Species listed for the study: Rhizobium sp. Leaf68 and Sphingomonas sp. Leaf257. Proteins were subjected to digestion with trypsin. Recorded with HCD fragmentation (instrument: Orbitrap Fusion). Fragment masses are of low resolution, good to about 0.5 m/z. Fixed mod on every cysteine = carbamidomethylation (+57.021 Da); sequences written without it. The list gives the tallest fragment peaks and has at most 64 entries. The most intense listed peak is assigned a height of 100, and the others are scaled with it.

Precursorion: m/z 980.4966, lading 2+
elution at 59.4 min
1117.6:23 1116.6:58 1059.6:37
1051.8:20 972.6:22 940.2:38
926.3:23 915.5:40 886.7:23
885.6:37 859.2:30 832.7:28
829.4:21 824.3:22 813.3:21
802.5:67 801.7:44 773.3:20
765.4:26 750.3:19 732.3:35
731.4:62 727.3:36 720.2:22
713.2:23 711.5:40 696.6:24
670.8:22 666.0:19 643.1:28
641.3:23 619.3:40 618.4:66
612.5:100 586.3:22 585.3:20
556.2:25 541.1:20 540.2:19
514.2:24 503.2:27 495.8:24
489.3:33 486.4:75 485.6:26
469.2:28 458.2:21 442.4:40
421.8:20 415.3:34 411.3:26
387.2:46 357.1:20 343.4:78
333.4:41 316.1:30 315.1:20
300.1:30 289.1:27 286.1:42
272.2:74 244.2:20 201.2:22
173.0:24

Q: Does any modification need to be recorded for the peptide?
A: No, none to report.

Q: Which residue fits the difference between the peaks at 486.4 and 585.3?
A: Delta = 98.9; match: valine (V) (residue mass 99.1).

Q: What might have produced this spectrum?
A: VADAEVQMGSSSSVGLVAPR (99%)

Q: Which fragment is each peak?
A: {"y(6)+": 612.5, "y(3)+": 343.4, "b(5)+": 486.4, "y(2)+": 272.2, "y(16)++": 802.5, "y(12)+": 1116.6, "b(3)+": 286.1, "y(7)+": 711.5, "y(4)+": 442.4, "y(9)+": 885.6, "y(11)+": 1059.6, "y(9)+ iso1": 886.7, "b(7)+": 713.2, "y(12)+ iso1": 1117.6, "y(10)+": 972.6, "a(5)+": 458.2, "b(6)+": 585.3, "b(4)+": 357.1}

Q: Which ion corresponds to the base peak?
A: You are looking at y(6)+ at m/z 612.5, which corresponds to the last 6 residues (GLVAPR), charge 1+.

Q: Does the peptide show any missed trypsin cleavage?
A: No missed cleavages.